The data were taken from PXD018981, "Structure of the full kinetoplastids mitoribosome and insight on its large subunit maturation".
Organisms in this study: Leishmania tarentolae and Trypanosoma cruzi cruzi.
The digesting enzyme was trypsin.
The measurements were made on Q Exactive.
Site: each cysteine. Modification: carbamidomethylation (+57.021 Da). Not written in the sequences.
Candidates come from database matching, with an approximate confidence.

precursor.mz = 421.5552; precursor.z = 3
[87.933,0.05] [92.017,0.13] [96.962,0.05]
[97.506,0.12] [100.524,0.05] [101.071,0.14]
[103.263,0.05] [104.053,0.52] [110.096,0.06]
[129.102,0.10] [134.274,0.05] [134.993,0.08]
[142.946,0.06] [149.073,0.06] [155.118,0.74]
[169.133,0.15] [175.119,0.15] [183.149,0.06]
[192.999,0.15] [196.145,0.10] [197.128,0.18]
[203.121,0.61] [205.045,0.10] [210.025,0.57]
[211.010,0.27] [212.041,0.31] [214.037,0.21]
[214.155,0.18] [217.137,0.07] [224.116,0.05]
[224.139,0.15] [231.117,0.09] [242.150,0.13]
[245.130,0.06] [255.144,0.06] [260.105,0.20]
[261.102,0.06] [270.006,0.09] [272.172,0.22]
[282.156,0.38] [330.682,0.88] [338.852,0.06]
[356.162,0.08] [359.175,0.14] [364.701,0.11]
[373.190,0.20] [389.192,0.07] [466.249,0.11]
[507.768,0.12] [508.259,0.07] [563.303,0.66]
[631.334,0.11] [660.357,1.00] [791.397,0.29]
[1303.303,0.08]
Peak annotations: 175.12 is y1, 272.17 is y2, 466.25 is y4, 563.30 is y5, 282.16 is y5^2, 660.36 is y6, 330.68 is y6^2, 791.40 is y7, 231.12 is b2, 359.18 is b3, 255.14 is y2-NH3, 508.26 is y9-NH3^2, 203.12 is a2, 214.16 is int QL-CO, 217.14 is int LM-CO, 242.15 is int QL, 245.13 is int LM, 260.11 is int MQ, 373.19 is int MQL, 389.19 is int PPGH, 101.07 is Imm-Q, 104.05 is Imm-M
Top hit: VMQLMPPGHPR, probability 0.99
Monoisotopic mass: 1261.6424 Da
Share of listed intensity explained: 57%
Bonds covered: 8 of 10
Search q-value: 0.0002
Stretches of unproven order: V1-M2, G8-H9